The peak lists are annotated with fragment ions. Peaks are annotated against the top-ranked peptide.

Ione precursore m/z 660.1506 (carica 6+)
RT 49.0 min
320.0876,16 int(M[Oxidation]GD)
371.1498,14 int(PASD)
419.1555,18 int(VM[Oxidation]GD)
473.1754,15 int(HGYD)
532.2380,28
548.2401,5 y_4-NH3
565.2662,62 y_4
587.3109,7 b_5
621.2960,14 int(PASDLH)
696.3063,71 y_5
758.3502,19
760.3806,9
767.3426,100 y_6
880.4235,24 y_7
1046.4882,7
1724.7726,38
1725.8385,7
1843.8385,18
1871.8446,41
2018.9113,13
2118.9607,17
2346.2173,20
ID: VQIVM[Oxidation]GDVTPASDLHHPFHLHGYDFFVIAMDQFR (low)

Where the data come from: This one is from Neocapritermes taracua. The study determines the structure of the native blue laccase BP76 that termite workers store externally for suicidal colony defence. A single LC-MS/MS run of digested purified protein was used to characterise the modification product of a K189–C292 crosslink and to confirm suspected sequence mutations. Conditions of this sample: material: purified blue laccase BP76 protein; extract: LysC and trypsin digest. The digesting enzyme was trypsin. The instrument in this experiment was timsTOF SCP.